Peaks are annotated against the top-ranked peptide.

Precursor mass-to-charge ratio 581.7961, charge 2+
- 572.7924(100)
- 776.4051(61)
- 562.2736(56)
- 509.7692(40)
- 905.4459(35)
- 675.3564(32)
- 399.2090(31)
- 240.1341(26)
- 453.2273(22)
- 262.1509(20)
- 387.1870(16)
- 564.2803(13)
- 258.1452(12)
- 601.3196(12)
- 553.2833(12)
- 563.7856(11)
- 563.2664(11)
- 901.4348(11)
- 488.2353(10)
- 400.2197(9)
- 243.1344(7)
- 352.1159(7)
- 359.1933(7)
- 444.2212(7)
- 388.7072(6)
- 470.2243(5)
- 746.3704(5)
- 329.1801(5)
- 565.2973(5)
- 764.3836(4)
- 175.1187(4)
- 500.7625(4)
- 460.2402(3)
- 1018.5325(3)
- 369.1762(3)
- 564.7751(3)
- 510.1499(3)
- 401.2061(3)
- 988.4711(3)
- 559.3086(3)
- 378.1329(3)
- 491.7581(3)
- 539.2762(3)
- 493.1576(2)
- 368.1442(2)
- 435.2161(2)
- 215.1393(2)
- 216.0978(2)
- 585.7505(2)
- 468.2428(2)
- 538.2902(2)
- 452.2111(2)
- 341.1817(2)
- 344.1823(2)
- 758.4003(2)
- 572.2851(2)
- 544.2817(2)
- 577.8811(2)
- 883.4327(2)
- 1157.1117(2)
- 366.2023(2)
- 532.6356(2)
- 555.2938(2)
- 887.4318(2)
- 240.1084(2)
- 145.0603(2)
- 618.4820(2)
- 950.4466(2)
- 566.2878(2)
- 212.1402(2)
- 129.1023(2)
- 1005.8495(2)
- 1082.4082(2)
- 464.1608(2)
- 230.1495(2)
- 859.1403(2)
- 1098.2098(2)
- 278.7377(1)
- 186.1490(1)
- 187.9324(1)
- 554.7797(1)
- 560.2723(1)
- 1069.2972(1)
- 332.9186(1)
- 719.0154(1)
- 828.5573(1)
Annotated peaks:
175.1187 → y1 +R
262.1509 → y2 +S
399.2090 → y3 +H
562.2736 → y4 +Y
675.3564 → y5 +L
776.4051 → y6 +T
388.7072 → y6++
905.4459 → y7 +E
453.2273 → y7++
1018.5325 → y8 +L
509.7692 → y8++
553.2833 → y9++ +S
145.0603 → b2 +GS
258.1452 → b3 +L
387.1870 → b4 +E
488.2353 → b5 +T
601.3196 → b6 +L
764.3836 → b7 +Y
901.4348 → b8 +H
988.4711 → b9 +S
329.1801 → y5-H2O++
758.4003 → y6-H2O
887.4318 → y7-H2O
444.2212 → y7-H2O++
500.7625 → y8-H2O++
544.2817 → y9-H2O++
240.1341 → b3-H2O
369.1762 → b4-H2O
470.2243 → b5-H2O
746.3704 → b7-H2O
883.4327 → b8-H2O
230.1495 → a3
359.1933 → a4
460.2402 → a5
572.7924 → p-H2O++
215.1393 → internal TL
243.1344 → internal LE
344.1823 → internal LET
First choice: GSLETLYHSR
Probability correct: 99%
Not ruled out: nothing close
Modified residues: none; Matched intensity: 81%; Cleavages seen: 9 of 9

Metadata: Sample details: run type: standard. Fragmentation by HCD. Sample: chemically synthesised peptides.